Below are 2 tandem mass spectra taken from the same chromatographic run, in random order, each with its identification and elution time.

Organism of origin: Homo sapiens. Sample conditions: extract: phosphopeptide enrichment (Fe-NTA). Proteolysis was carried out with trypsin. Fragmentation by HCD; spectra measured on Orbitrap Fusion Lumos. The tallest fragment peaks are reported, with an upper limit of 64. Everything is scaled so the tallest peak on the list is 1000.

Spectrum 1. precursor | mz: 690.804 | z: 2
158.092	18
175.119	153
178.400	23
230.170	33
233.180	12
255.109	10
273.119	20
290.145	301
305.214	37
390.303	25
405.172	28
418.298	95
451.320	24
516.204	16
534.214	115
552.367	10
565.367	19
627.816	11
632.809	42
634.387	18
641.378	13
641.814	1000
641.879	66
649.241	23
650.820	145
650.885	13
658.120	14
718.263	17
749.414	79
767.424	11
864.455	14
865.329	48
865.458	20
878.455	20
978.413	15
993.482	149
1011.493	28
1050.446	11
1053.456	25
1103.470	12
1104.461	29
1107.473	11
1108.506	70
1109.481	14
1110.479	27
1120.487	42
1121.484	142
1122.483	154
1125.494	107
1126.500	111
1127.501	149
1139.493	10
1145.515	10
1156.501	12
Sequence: (+304.21)-LFS(+79.97)DEDDR, near certain, 99%
Interpreted peaks: [(158.092, "y1-NH3"), (175.119, "y1"), (273.119, "y2-NH3"), (290.145, "y2"), (305.214, "intact tag"), (390.303, "a1"), (405.172, "y3"), (418.298, "b1"), (516.204, "y4-H2O"), (534.214, "y4"), (565.367, "b2"), (634.387, "b3-H3PO4"), (641.814, "prec-H3PO4 2+"), (649.241, "y5"), (718.263, "y6-H3PO4"), (749.414, "b4-H3PO4"), (865.329, "y7-H3PO4"), (878.455, "b5-H3PO4"), (993.482, "b6-H3PO4"), (1108.506, "b7-H3PO4")]
Recorded at 38.0 min

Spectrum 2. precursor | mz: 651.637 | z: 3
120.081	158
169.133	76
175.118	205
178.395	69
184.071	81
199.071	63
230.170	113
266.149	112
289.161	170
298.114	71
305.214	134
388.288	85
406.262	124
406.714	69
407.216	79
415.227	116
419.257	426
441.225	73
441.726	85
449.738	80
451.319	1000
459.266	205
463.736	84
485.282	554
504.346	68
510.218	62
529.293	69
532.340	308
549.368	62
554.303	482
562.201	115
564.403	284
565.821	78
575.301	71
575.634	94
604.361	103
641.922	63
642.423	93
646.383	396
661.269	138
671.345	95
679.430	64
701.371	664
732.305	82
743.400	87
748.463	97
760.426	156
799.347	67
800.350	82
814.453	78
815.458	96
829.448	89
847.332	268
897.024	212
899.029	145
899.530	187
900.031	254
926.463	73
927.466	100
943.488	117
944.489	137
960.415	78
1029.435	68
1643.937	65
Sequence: (+304.21)-NLNNS(+79.97)NLFS(+79.97)PVNR, near certain, 99%
Interpreted peaks: [(120.081, "imm F"), (175.118, "y1"), (289.161, "y2"), (305.214, "intact tag"), (419.257, "b1"), (485.282, "y4"), (504.346, "a2"), (532.340, "b2"), (554.303, "y5-H3PO4"), (646.383, "b3"), (701.371, "y6-H3PO4"), (743.400, "b4-NH3"), (760.426, "b4"), (799.347, "y6"), (814.453, "y7-H3PO4"), (829.448, "b5-H3PO4"), (943.488, "b6-H3PO4"), (944.489, "b6-H3PO4 isotope")]
Recorded at 63.1 min